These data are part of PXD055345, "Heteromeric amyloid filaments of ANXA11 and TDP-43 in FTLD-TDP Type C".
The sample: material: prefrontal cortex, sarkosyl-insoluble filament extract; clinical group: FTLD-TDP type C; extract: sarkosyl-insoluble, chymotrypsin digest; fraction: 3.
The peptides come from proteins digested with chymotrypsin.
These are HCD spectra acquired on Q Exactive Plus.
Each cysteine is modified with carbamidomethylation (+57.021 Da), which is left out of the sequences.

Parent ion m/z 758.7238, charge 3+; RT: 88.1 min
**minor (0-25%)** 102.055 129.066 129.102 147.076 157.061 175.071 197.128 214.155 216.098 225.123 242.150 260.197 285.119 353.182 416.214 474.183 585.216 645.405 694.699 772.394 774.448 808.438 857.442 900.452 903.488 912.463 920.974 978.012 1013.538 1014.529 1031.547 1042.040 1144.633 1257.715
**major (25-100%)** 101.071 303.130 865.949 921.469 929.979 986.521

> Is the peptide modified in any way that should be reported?
None to report.

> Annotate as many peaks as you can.
101.071 [immonium Q], 102.055 [immonium E], 147.076 [a2], 157.061 [b2-H2O], 175.071 [b2], 214.155 [int. QL-CO], 216.098 [int. SQ], 242.150 [int. QL], 260.197 [y2], 285.119 [b3-H2O], 303.130 [b3], 416.214 [b4], 474.183 [int. DTQE], 645.405 [y5], 774.448 [y6], 808.438 [y13++], 857.442 [y14-NH3++], 865.949 [y14++], 903.488 [y7], 920.974 [y15-H2O++], 921.469 [y15-NH3++], 929.979 [y15++], 978.012 [y16-NH3++], 986.521 [y16++], 1013.538 [y8-H2O], 1014.529 [y8-NH3], 1031.547 [y8], 1042.040 [y17-NH3++], 1144.633 [y9], 1257.715 [y10]

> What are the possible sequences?
SSQLQDTQELLQEETRQKL
How sure: 0.99